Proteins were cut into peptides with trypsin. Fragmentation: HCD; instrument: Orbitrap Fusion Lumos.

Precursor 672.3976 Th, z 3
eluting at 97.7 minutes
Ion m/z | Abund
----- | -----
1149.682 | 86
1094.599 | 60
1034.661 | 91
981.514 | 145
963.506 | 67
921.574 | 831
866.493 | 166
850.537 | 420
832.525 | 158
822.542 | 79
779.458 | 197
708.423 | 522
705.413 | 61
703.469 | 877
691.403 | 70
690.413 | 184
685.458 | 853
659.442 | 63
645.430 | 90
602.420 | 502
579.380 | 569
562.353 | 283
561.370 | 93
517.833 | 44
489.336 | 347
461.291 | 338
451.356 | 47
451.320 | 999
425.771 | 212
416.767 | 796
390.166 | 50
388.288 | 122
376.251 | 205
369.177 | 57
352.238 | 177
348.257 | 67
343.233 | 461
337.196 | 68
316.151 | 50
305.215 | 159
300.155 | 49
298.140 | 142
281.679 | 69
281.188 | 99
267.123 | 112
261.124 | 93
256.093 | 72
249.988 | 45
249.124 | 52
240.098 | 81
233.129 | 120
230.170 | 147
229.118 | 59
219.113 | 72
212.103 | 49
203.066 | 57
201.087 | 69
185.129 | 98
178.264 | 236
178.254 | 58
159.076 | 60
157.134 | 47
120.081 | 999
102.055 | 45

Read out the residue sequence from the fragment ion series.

Neutral precursor mass: 2014.171 Da, from m/z 672.3976 at charge 3+.

Reading from the C-terminal end, the y series starts at water plus a proton (19.018):
y1 451.320: +432.302 = K(+304.21)
y2 579.380: +128.060 = Q
y3 708.423: +129.043 = E
y4 779.458: +71.035 = A
y5 866.493: +87.035 = S
y6 981.514: +115.021 = D
y7 1094.599: +113.085 = L/I
Interval from the last y ion to the full peptide (MH+): 920.58 = unidentified residues

b ions in order from the N-terminus, measured from a proton (1.007):
b1 376.251: +375.244 = A with the terminal +304.21
b2 489.336: +113.085 = L/I
b3 602.420: +113.084 = L/I
b4 703.469: +101.049 = T
b5 850.537: +147.068 = F
b6 921.574: +71.037 = A
b7 1034.661: +113.087 = L/I
b8 1149.682: +115.021 = D

The matching peptide is [+304.2071]-AILTFALDSAEQK[+304.2071]; 2014.160 Da is its calculated mass. The ladders do not distinguish L from I.

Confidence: 99%
Labelled peaks:
451.320,y1
579.380,y2
708.423,y3
779.458,y4
866.493,y5
981.514,y6
1094.599,y7
376.251,b1
489.336,b2
602.420,b3
703.469,b4
850.537,b5
921.574,b6
1034.661,b7
1149.682,b8
561.370,y2-H2O
562.353,y2-NH3
281.679,y2-NH3 2+
690.413,y3-H2O
963.506,y6-H2O
685.458,b4-H2O
832.525,b5-H2O
348.257,a1
822.542,a5
157.134,internal AL-CO
159.076,internal SA
185.129,internal AL
201.087,internal AE
203.066,internal DS
219.113,internal FA
229.118,internal LD
249.124,internal TF
298.140,internal LDS-H2O
300.155,internal ALD
316.151,internal LDS
102.055,imm. E
120.081,imm. F
305.215,tag ion